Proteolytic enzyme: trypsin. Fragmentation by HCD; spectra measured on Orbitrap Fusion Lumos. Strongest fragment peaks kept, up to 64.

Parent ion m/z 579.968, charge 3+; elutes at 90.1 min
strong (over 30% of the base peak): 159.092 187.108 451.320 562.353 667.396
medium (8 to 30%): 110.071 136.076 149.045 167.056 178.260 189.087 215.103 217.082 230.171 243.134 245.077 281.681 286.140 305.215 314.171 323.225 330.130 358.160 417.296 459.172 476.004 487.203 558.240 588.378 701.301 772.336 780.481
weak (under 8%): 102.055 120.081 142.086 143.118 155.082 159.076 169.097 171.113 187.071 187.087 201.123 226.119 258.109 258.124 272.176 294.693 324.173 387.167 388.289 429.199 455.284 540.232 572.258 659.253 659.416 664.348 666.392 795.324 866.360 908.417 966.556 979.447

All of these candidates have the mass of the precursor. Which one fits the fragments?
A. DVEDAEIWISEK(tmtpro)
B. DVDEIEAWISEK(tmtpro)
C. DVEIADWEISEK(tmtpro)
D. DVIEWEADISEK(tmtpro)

Choice B (DVDEIEAWISEK(tmtpro)). The matched b and y ions number 8 for A, 10 for B, 4 for C and 6 for D.

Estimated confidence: almost certain, 99%
Ion assignments:
451.320,y1
667.396,y3
780.481,y4
966.556,y5
215.103,b2
330.130,b3
459.172,b4
572.258,b5
701.301,b6
772.336,b7
562.353,y2-H2O
281.681,y2-H2O++
187.108,a2
189.087,int SE-CO
201.123,int IS
217.082,int SE
243.134,int EI
245.077,int DE
258.124,int AW
314.171,int IEA
358.160,int DEI
387.167,int EAW
487.203,int DEIE
102.055,imm. E
159.092,imm. W
305.215,intact tag